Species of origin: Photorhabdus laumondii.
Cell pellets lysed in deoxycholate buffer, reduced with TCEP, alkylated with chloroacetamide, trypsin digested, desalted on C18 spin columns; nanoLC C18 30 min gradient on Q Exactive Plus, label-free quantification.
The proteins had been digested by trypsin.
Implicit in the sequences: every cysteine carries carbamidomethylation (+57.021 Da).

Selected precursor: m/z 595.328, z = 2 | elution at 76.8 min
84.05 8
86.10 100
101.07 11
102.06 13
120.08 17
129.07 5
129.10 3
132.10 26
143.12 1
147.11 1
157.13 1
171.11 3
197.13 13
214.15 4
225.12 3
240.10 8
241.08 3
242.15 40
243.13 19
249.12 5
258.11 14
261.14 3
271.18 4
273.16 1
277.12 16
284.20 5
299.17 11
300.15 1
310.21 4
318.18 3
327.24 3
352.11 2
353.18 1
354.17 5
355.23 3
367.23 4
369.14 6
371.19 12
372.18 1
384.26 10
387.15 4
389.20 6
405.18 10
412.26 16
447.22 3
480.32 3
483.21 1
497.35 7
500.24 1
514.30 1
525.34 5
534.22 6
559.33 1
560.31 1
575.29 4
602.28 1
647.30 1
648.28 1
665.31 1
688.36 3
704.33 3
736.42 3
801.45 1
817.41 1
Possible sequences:
* GAILGLFEQEL: near certain
PTMs: none | Chemical formula: C55H88N12O17 | Theoretical neutral mass: 1188.6390 Da | Explained intensity: 83% | Backbone bonds with an ion: 8 of 10 | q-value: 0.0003 | Protein match: Arginine repressor (argR, Q7MYW8) | Protein's organism: Photorhabdus laumondii | Neutral mass: 1188.641 Da
Fragment matches:
84.05 8 immonium E-H2O
86.10 100 immonium L/I
101.07 11 a2
102.06 13 immonium E
120.08 17 immonium F
129.07 5 b2
129.10 3 ?
132.10 26 y1
143.12 1 internal-LG-CO
147.11 1 ?
157.13 1 ?
171.11 3 internal-LG
197.13 13 ?
214.15 4 a3
225.12 3 ?
240.10 8 internal-EQ-H2O
241.08 3 ?
242.15 40 b3
243.13 19 y2-H2O
249.12 5 internal-FE-CO
258.11 14 internal-EQ
261.14 3 y2
271.18 4 ?
273.16 1 ?
277.12 16 internal-FE
284.20 5 internal-ILG
299.17 11 ?
300.15 1 ?
310.21 4 ?
318.18 3 internal-GLF
327.24 3 a4
352.11 2 ?
353.18 1 ?
354.17 5 ?
355.23 3 b4
367.23 4 ?
369.14 6 internal-EQE-H2O
371.19 12 y3-H2O
372.18 1 ?
384.26 10 a5
387.15 4 internal-EQE
389.20 6 y3
405.18 10 internal-FEQ
412.26 16 b5
447.22 3 internal-GLFE
480.32 3 ?
483.21 1 ?
497.35 7 a6
500.24 1 y4-H2O
514.30 1 ?
525.34 5 b6
534.22 6 internal-FEQE
559.33 1 ?
560.31 1 ?
575.29 4 ?
602.28 1 ?
647.30 1 y5-H2O
648.28 1 y5-NH3
665.31 1 y5
688.36 3 ?
704.33 3 ?
736.42 3 ?
801.45 1 b8
817.41 1 y7-H2O